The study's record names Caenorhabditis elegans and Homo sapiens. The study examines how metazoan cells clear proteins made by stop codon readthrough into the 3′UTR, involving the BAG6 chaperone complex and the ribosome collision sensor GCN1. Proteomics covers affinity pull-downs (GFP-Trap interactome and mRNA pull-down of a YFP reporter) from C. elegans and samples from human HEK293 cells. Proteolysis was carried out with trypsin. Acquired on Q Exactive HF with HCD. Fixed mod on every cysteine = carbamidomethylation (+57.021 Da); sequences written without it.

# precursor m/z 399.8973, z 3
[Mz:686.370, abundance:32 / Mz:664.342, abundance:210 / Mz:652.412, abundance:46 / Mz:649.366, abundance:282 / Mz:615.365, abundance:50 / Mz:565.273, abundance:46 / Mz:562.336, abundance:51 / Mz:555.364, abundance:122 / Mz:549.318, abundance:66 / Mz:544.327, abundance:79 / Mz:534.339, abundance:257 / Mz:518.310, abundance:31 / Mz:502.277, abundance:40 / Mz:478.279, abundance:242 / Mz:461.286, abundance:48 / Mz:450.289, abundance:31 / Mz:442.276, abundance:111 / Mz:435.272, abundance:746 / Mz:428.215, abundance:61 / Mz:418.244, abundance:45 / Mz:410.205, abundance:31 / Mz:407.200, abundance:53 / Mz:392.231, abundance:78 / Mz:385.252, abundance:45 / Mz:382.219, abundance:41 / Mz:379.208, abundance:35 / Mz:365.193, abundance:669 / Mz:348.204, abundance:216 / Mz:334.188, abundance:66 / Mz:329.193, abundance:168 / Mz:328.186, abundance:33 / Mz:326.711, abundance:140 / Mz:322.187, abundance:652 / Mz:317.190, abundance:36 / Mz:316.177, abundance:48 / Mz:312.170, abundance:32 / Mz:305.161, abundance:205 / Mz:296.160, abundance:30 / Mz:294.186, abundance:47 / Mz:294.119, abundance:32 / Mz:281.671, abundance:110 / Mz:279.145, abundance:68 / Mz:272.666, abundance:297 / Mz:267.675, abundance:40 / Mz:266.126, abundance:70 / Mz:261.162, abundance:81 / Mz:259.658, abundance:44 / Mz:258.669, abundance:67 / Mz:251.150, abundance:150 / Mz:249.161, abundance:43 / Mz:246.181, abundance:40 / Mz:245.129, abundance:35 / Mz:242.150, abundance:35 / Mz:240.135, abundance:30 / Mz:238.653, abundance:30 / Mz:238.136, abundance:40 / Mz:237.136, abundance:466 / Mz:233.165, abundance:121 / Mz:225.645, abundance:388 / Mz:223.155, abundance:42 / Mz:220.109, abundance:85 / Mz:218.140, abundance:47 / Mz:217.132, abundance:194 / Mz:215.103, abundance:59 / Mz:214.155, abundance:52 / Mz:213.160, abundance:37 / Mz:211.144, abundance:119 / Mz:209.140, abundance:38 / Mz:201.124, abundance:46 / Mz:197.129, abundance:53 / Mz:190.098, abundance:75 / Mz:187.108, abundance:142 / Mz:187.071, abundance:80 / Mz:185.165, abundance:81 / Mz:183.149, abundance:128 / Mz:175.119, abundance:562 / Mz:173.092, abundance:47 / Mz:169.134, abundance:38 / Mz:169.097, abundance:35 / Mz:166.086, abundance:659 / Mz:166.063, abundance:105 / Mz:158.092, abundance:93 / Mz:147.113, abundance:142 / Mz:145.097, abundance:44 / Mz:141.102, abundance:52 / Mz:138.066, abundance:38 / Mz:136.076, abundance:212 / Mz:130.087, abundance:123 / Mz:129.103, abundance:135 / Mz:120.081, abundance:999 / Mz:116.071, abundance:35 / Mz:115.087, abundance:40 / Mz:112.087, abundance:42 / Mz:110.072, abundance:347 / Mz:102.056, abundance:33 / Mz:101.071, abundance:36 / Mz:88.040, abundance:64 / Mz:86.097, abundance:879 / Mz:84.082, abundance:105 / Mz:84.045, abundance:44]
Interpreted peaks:
m/z 175.119: y1 +R
m/z 322.187: y2 +F
m/z 435.272: y3 +L
m/z 218.140: y3^2
m/z 534.339: y4 +V
m/z 267.675: y4^2
m/z 649.366: y5 +D
m/z 237.136: b2 +VH
m/z 365.193: b3 +Q
m/z 478.279: b4 +I
m/z 549.318: b5 +A
m/z 664.342: b6 +D
m/z 158.092: y1-NH3
m/z 305.161: y2-NH3
m/z 418.244: y3-NH3
m/z 209.140: a2
m/z 185.165: int(VL-CO)
m/z 187.071: int(AD)
m/z 187.108: int(DV-CO)
m/z 213.160: int(VL)
m/z 214.155: int(QI-CO)
m/z 215.103: int(DV)
m/z 233.165: int(LF-CO)
m/z 242.150: int(QI)
m/z 261.162: int(LF)
m/z 266.126: int(HQ)
m/z 328.186: int(DVL)
m/z 379.208: int(HQI)
m/z 428.215: int(QIAD)
m/z 84.045: immonium Q-NH3
m/z 86.097: immonium L/I
m/z 88.040: immonium D
m/z 101.071: immonium Q
m/z 110.072: immonium H
m/z 112.087: immonium R-NH3
m/z 120.081: immonium F
Proposed sequence: VHQIADVLFR (99%)
Modifications: none
Calculated mass: 1196.6666 Da
Mass error: +2.9 ppm
Bonds covered: 8 of 9
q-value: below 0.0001
Source protein: Cationic amino acid transporter C-terminal domain-containing protein (CELE_F23F1.6, O17069)
Residues: 3-12
Species: Caenorhabditis elegans
Measured neutral mass: 1196.670 Da